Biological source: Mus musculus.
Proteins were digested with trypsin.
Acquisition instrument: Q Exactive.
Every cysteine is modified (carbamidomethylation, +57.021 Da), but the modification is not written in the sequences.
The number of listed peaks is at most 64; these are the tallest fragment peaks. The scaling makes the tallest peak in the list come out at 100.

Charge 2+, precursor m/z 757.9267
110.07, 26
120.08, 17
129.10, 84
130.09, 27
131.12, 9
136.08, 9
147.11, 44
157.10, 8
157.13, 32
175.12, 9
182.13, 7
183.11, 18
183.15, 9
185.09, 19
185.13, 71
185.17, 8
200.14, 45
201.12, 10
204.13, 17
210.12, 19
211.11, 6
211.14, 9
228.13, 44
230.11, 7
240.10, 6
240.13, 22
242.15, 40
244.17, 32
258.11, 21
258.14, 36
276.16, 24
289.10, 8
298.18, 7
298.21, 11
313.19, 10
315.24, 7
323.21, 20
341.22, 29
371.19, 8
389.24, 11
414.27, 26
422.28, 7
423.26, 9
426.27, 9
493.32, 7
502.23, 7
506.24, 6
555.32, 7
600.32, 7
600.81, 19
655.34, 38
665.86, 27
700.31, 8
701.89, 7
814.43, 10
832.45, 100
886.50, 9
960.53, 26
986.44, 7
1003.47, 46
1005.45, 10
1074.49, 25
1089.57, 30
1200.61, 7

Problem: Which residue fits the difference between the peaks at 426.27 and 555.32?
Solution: The distance between the peaks is 129.05, which fits the residue mass of glutamate (E), 129.04.

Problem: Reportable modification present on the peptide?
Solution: No, nothing to report.

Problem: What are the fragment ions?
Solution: y8 832.45 | y1-H2O 129.10 | b2 185.13 | y1 147.11 | y2-H2O 258.14 | a2 157.13 | y10 1089.57 | y12²⁺ 665.86 | y1-NH3 130.09 | y9 960.53 | y2 276.16 | y11-NH3²⁺ 600.81 | b3 298.21 | y3 389.24 | y8-H2O 814.43 | int(ALQ) 313.19 | b4 426.27 | int(LQE) 371.19 | y11-NH3 1200.61 | b5 555.32 | y11-H2O²⁺ 600.32

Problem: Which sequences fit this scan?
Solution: LALQEKPSTGTLEK [0.99]

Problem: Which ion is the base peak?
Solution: m/z 832.45 represents y8, namely the last 8 residues (PSTGTLEK), charge 1+.

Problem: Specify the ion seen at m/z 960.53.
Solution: Assignment for m/z 960.53: y9, i.e. the last 9 residues (KPSTGTLEK), charge 1+.